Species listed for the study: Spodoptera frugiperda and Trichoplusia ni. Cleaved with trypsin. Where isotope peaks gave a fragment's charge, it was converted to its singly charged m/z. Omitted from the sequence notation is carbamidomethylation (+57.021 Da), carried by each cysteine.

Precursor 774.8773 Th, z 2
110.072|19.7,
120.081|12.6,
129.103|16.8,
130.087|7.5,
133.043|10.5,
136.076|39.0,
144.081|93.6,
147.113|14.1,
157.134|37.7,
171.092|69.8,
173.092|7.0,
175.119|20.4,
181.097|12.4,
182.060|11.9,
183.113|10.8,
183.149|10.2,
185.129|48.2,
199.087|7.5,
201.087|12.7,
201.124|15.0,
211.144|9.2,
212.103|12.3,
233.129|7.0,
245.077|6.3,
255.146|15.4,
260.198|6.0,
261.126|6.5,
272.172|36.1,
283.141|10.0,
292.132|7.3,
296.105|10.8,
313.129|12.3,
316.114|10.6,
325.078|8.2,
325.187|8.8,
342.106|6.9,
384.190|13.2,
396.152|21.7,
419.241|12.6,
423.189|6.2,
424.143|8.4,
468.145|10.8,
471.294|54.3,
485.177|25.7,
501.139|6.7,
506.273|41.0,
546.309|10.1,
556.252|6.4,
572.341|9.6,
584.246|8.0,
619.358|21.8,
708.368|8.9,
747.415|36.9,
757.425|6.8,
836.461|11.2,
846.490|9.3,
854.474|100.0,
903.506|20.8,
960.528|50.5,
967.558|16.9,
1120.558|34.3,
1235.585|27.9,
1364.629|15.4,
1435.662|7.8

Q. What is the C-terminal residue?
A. Arginine (R)

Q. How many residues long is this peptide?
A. Its length is 14 residues.

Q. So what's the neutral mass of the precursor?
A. 1547.740 Da, i.e. (m/z − 1.00728) × 2.

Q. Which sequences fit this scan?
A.
  IAEDCGGVQISFPR, probability 0.99

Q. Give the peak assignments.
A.
mz,ion
175.119,y1
272.172,y2
419.241,y3
506.273,y4
619.358,y5
747.415,y6
846.490,y7
903.506,y8
960.528,y9
1120.558,y10
1235.585,y11
1364.629,y12
1435.662,y13
185.129,b2
255.146,y2-NH3
157.134,a2
316.114,int(AED)
120.081,imm F
133.043,imm C(cam)

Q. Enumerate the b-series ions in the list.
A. b2.

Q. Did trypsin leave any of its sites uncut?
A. None.

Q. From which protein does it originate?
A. SFRICE_000483 (SFRICE_000483, A0A2H1VH60, Spodoptera frugiperda), residues 822 to 835; it is shared, with other genes numbering 1.